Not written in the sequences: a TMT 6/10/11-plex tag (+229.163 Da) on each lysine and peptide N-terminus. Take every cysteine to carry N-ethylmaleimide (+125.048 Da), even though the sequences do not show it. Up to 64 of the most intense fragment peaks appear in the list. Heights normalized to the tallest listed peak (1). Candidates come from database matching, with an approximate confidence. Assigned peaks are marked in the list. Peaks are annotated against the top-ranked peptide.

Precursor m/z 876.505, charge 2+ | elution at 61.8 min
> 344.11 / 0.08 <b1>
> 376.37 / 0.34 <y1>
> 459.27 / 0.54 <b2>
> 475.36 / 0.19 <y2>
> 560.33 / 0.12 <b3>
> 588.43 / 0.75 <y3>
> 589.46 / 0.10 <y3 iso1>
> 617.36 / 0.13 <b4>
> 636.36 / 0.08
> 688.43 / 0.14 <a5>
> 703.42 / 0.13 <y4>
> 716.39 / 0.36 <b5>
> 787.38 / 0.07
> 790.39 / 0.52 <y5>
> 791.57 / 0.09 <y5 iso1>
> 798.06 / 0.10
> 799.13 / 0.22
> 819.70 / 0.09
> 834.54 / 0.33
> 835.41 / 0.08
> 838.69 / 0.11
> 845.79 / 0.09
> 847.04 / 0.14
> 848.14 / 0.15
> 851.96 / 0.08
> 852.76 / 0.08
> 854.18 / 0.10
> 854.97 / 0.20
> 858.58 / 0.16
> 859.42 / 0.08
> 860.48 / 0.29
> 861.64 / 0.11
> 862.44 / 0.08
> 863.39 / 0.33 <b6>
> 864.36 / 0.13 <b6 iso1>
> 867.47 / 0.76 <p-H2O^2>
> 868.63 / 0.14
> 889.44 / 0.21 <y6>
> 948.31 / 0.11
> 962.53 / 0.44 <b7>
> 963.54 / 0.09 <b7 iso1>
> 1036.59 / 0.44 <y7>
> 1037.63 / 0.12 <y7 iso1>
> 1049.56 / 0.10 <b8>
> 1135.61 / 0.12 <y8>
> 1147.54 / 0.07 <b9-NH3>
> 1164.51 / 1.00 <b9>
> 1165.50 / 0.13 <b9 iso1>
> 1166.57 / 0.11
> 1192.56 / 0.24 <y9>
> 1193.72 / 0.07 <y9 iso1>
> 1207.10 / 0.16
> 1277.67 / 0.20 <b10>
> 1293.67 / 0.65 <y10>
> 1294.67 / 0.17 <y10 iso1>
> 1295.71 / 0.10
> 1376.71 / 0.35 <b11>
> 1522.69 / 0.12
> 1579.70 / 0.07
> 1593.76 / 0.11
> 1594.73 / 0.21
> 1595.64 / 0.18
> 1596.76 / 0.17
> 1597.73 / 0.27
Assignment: NDTGVFVSDIVK
Probability correct: 99%
PTMs: only the fixed ones; Theoretical neutral mass: 1750.9871 Da; Matched intensity: 67%; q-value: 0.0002; Protein: Multiple PDZ domain protein (Mpdz, Q8VBX6); Residues: 1730-1741; Measured neutral mass: 1750.995 Da

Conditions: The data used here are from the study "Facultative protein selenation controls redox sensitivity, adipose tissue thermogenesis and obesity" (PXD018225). The sample was obtained from Mus musculus. Enzymatic digestion was performed using trypsin. The peptide ions were fragmented by CID; the mass spectrometer was LTQ Orbitrap Velos. Low-resolution MS/MS; allow 0.5 m/z on fragment masses.